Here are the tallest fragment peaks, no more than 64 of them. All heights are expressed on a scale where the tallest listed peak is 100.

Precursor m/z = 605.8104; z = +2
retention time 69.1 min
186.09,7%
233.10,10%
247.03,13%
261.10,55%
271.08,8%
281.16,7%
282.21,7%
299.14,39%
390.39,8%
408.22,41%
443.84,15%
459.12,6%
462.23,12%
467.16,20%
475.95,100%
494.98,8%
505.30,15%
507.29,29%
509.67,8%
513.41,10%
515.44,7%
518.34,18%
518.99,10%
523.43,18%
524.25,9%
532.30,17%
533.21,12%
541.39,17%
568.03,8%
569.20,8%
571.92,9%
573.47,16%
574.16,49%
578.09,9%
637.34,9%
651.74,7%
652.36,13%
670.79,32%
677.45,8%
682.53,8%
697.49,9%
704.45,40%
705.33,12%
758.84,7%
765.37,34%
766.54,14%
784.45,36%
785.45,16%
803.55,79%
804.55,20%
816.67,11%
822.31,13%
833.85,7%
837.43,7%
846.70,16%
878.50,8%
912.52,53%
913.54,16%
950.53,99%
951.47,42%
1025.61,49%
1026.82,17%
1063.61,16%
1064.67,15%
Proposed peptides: {"NALKGGYVM[+15.9949]LE": "almost certain, 99%"}
Theoretical neutral mass: 1209.6064 Da; Precursor error: -0.1 ppm; Explained intensity: 60%; Bonds covered: 8 of 10; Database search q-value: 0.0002; Protein match: Probable transketolase (SPBC2G5.05, Q9URM2); Observed mass: 1209.606 Da
Peak identities:
186.09	b2
261.10	y2
281.16	b3-H2O
282.21	b3-NH3
299.14	b3
408.22	y3
475.95	b9^2+
507.29	y4
513.41	y9^2+ or a6
523.43	b6-H2O or b10-H2O^2+
541.39	b6
652.36	y5-H2O
704.45	b7
705.33	b7 M+1
784.45	y7
803.55	b8
804.55	b8 M+1
912.52	y8
913.54	y8 M+1
950.53	b9
951.47	b9 M+1
1025.61	y9
1063.61	b10

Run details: Sample source (organism): Schizosaccharomyces pombe OY26. Sample conditions: strain: oy26; material: whole cell lysate; extract: in-gel digest with GluC. Protein digestion was performed with Glu-C. Instrument = LTQ Orbitrap Elite; fragmentation = CID. MS2 resolution: low (0.5 m/z tolerance).